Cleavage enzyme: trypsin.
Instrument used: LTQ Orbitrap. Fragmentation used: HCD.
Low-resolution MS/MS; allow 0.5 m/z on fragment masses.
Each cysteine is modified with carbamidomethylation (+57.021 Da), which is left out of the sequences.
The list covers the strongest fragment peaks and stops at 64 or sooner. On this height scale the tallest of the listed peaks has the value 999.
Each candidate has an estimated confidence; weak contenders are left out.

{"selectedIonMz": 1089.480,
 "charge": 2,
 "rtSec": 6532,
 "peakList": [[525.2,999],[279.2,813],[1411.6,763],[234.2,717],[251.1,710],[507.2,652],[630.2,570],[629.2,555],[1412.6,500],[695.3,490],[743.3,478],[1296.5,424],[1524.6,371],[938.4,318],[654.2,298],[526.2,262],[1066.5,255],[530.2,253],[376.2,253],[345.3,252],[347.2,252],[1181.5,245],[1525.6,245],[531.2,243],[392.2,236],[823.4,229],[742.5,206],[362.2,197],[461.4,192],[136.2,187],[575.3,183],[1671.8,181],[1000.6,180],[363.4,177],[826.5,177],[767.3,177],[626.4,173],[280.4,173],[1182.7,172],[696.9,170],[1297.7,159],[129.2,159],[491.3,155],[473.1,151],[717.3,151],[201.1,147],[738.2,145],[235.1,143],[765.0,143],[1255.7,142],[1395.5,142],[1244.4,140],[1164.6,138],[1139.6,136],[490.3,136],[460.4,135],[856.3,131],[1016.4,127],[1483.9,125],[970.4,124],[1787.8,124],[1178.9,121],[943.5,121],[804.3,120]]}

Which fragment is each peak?
234.2,y2
362.2,y3
525.2,y4
695.3,y6
823.4,y7
938.4,y8
1066.5,y9
1181.5,y10
1296.5,y11
1411.6,y12
1524.6,y13
1671.8,y14
279.2,b2
392.2,b3
507.2,b4
654.2,b5
767.3,b6
251.1,a2
136.2,imm Y
526.2,y4+i
1182.7,y10+i
1297.7,y11+i
1412.6,y12+i
1525.6,y13+i

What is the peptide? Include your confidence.
DYLDFLDDDQDQGIYQSK
How sure: very high, 99%

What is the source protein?
DNA replication licensing factor MCM3 (mcm3, Q5RIC5), residues 17 to 34.

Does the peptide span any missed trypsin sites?
None.

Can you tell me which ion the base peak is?
The ion y4 gives the peak at m/z 525.2; it corresponds to the last 4 residues (YQSK), charge 1+.

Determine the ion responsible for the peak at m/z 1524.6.
The identity of the m/z 1524.6 peak is y13: the last 13 residues (LDDDQDQGIYQSK), charge 1+.